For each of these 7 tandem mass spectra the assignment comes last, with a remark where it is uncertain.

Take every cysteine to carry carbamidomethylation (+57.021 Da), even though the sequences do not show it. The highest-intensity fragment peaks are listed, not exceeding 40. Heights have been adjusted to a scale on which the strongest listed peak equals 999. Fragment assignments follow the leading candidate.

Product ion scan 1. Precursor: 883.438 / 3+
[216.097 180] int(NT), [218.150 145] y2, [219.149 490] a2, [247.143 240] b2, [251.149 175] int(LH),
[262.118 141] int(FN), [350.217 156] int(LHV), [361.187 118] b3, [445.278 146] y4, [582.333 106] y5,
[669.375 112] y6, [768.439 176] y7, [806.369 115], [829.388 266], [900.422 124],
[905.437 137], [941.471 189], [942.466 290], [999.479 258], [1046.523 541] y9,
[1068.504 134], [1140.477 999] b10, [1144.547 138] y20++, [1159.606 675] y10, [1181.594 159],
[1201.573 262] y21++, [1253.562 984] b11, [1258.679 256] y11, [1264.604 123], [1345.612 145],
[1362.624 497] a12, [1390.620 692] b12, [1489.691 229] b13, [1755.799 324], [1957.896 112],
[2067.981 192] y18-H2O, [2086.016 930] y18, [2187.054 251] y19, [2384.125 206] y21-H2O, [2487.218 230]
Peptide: VFNTTPDDLDLHVIYDVSHNIAK plus a sodium ion in place of a proton (+21.982 Da), site not determined
Probability: 0.90

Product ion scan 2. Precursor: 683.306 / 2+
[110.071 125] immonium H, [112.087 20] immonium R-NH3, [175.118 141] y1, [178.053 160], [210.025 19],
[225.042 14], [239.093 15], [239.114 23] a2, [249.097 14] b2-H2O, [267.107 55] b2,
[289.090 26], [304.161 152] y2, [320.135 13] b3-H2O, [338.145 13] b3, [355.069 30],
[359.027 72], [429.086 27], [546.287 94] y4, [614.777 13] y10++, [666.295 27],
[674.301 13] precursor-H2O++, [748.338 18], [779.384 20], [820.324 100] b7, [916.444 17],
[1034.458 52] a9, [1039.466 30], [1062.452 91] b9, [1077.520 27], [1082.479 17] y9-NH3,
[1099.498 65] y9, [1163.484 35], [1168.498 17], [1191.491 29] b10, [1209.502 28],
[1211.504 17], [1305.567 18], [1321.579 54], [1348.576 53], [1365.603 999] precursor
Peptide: HEAMITDLEER + a sodium ion in place of a proton (+21.982 Da) (site open)
Probability: 0.90

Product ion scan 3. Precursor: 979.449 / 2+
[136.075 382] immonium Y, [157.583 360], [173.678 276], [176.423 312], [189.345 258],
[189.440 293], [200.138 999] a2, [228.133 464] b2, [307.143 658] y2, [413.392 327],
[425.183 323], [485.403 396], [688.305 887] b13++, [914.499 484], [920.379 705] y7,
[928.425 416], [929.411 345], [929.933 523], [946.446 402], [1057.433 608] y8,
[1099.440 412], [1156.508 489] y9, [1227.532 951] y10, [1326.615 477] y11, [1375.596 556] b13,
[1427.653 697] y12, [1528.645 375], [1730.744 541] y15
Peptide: NLDSTTVAVHGEEIYCK with a sodium ion in place of a proton (+21.982 Da); the site is not settled
Probability: 0.90

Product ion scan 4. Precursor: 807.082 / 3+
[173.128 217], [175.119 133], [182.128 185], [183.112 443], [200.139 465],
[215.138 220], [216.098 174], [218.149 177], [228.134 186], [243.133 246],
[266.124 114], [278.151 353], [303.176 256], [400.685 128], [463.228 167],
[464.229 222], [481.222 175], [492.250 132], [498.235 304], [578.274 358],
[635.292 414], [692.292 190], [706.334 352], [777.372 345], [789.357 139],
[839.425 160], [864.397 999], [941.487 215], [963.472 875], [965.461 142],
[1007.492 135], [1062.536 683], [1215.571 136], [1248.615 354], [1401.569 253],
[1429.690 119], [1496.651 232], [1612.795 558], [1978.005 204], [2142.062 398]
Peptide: unknown

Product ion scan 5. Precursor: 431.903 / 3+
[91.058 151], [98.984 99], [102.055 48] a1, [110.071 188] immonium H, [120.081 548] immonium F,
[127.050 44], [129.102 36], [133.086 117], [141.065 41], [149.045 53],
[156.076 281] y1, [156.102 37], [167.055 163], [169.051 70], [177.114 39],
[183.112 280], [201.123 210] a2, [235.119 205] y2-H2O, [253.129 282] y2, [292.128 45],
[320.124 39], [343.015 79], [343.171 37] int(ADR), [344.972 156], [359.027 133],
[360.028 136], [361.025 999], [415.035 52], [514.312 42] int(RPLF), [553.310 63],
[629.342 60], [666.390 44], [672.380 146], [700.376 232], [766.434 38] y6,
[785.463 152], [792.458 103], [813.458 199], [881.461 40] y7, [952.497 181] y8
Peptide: EVLADRPLFPH
Probability: 0.99
PTMs: none
Monoisotopic mass: 1292.6877 Da
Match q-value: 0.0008
Residues whose order the peaks leave open: E1-L3, R6-F9

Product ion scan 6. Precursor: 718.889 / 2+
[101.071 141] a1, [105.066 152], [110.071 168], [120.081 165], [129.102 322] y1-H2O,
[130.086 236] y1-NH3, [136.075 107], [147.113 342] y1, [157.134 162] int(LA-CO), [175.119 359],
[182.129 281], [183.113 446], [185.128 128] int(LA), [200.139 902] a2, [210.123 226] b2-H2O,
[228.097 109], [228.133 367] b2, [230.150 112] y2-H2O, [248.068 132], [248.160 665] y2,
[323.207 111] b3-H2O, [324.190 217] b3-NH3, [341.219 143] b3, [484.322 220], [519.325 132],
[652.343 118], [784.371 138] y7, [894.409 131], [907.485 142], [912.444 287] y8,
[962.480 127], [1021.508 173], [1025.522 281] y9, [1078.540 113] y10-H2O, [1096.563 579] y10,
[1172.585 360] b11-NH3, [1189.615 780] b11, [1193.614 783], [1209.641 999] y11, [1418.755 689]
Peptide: QVLALQSQLADTK and a sodium ion in place of a proton (+21.982 Da), position not fixed by the fragments
Probability: 0.90

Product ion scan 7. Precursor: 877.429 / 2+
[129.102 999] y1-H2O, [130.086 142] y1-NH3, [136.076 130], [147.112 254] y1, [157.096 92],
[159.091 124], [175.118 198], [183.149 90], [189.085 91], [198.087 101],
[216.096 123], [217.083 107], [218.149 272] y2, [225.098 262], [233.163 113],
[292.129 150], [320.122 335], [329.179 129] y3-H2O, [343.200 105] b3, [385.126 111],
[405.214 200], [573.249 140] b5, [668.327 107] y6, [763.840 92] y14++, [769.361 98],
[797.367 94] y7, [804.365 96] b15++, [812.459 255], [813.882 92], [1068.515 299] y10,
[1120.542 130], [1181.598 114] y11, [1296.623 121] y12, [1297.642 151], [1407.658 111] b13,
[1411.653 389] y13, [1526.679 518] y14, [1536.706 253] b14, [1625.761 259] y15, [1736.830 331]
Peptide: KVDDDLGTIEGLEEAK with a sodium ion in place of a proton (+21.982 Da); the site is not settled
Probability: 0.90

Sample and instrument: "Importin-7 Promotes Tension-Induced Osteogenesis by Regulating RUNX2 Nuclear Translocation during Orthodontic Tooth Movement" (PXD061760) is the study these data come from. Species of origin: Rattus norvegicus. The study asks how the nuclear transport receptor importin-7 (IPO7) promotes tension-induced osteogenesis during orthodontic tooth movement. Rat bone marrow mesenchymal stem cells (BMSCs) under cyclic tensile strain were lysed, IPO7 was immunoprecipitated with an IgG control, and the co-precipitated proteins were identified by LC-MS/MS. For digestion, trypsin was used. Spectra were acquired on Q Exactive. Multiply charged fragments may be listed at their singly charged m/z, since the data were charge-deconvoluted.